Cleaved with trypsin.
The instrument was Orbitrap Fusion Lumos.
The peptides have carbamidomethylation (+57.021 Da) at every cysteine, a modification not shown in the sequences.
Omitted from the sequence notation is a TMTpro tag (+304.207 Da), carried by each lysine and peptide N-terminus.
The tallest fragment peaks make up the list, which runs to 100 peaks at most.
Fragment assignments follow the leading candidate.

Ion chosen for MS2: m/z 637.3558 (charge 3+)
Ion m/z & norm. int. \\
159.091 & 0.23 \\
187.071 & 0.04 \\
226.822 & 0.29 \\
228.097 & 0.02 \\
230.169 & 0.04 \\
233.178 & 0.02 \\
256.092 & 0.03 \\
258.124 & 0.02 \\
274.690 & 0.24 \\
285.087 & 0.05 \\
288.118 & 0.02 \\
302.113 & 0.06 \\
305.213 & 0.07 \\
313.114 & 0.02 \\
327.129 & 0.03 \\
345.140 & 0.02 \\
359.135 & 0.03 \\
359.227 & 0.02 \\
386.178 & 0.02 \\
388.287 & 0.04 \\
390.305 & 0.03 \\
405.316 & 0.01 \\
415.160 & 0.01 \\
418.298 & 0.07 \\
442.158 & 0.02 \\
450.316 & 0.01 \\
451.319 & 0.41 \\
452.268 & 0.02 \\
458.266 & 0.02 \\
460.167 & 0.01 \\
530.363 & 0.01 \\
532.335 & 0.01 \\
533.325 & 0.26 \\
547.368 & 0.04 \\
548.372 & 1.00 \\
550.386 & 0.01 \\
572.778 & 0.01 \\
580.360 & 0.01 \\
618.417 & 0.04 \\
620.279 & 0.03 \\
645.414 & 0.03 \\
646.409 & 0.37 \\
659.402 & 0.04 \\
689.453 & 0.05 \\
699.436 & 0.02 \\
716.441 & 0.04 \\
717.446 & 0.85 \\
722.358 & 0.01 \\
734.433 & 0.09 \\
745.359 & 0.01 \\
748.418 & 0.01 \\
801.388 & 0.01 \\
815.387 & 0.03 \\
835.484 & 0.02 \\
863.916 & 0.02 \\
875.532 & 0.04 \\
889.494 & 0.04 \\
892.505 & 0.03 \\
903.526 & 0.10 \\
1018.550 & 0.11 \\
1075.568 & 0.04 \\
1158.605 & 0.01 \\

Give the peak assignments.
- y(1), 451.319
- y(2), 548.372
- y(2)++, 274.690
- y(4), 734.433
- y(5), 835.484
- y(6), 892.505
- b(1), 418.298
- b(2), 533.325
- b(3), 646.409
- b(4), 717.446
- b(5), 903.526
- b(6), 1018.550
- b(7), 1075.568
- y(2)-H2O, 530.363
- y(3)-H2O, 659.402
- b(4)-H2O, 699.436
- b(8)-H2O, 1158.605
- a(1), 390.305
- a(3), 618.417
- a(4), 689.453
- a(5), 875.532
- internal-GE, 187.071
- internal-AW, 258.124
- internal-TGE, 288.118
- internal-WD, 302.113
- internal-GTGE, 345.140
- internal-WDG, 359.135
- W immonium, 159.091
- cleaved tag, 305.213

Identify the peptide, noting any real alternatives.
LDLAWDGTGEPK (0.99)